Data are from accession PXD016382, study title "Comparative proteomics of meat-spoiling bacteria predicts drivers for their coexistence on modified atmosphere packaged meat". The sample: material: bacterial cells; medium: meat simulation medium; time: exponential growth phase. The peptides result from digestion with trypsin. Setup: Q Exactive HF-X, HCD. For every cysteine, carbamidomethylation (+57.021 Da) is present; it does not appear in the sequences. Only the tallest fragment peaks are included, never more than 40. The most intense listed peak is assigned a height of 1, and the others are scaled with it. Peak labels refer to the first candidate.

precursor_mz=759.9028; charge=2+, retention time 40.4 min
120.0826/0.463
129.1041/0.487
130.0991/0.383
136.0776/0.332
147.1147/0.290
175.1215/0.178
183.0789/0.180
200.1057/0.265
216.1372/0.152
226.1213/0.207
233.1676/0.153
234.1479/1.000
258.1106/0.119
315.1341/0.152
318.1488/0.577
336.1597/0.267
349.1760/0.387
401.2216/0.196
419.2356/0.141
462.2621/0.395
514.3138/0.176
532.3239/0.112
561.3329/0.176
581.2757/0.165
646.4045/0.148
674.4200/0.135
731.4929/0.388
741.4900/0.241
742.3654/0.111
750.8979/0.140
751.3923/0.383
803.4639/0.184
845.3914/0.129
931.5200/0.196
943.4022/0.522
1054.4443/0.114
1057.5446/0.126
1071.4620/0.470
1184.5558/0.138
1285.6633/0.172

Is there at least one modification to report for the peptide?
Yes, it has cyclisation to pyroglutamate on the N-terminus.

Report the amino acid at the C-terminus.
That is lysine (K).

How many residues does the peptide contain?
The peptide is 13 residues long.

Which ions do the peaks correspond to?
129.1041: y1-H2O | 136.0776: Imm-Y | 147.1147: y1 | 183.0789: b2 | 216.1372: y2-H2O | 234.1479: y2 | 258.1106: int QE | 318.1488: a3 | 349.1760: y3 | 462.2621: y4 | 561.3329: y5 | 674.4200: y6 | 750.8979: parent-H2O^2+ | 751.3923: parent-NH3^2+ | 803.4639: y7 | 845.3914: b7 | 931.5200: y8 | 1057.5446: b9 | 1285.6633: b11

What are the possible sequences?
(-17.03)-QAYNKQELVLDSK, almost certain

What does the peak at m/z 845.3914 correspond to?
m/z 845.3914 is b7: the first 7 residues (QAYNKQE), charge 1+.

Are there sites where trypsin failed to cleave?
The enzyme failed to cut after K5, giving a count of 1.

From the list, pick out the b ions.
b2, b7, b9 and b11.

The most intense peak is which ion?
At m/z 234.1479: y2, corresponding to the last 2 residues (SK), charge 1+.